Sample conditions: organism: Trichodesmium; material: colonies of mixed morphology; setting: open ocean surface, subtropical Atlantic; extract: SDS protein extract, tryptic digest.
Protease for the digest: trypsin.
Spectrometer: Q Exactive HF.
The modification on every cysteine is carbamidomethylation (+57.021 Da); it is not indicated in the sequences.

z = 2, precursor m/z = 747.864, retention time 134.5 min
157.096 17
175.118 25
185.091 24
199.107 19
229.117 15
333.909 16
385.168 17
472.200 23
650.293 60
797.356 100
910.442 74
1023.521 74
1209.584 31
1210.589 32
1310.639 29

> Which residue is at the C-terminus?
Arginine, R.

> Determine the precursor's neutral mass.
The expression (m/z − 1.00728) × 2 evaluates to 1493.713 Da.

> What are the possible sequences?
{"SPTGEIIFGGETMR": "99%"}

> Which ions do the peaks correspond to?
- 157.10: a2
- 175.12: y1
- 185.09: b2
- 199.11: int. PT
- 385.17: int. PTGE
- 472.20: b5
- 650.29: y6
- 797.36: y7
- 910.44: y8
- 1023.52: y9
- 1209.58: y11
- 1210.59: y11 13C
- 1310.64: y12

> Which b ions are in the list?
b2 and b5.

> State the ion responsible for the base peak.
m/z: 797.356 | Ion: y7 | Description: the last 7 residues (FGGETMR), charge 1+

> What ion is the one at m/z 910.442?
m/z 910.442: y8, the last 8 residues (IFGGETMR), charge 1+.